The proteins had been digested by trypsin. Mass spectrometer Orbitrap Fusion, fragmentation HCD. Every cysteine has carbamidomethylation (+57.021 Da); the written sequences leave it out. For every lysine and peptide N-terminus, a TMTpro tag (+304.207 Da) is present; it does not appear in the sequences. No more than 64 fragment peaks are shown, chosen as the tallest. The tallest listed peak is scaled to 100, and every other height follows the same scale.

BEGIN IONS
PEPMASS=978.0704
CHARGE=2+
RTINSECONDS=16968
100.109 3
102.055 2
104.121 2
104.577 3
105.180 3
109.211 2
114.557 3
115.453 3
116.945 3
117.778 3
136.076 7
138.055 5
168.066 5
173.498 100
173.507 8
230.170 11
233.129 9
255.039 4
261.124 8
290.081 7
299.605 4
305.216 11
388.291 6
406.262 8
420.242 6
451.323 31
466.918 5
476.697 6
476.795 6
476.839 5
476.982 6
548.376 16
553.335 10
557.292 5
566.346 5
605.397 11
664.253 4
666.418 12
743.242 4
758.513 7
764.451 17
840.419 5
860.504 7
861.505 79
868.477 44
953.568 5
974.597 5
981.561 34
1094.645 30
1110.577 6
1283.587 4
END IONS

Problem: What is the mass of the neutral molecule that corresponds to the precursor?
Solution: The value is 1954.126 Da, the product of (m/z − 1.00728) and 2.

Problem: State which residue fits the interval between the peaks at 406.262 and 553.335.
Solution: Here the gap is 147.073, a match for phenylalanine (F) with its residue mass of 147.068.

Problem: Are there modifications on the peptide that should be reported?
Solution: No reportable modification.

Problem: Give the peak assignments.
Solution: intact tag (305.216), b1 (406.262), y1 (451.323), b2 (553.335), y2 (566.346), b3 (666.418), y4 (764.451), y5 (861.505), b5 (868.477), a6 (953.568), y6 (974.597), b6 (981.561), b7 (1094.645)

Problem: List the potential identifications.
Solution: TFISDLLPPTDK
Assignment confidence: 0.99
Alternative assignments: none close

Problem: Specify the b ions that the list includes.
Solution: b1, b2, b3, b5, b6 and b7.

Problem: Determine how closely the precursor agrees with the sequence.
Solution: Theoretical m/z 978.0709; mass error -0.5 ppm.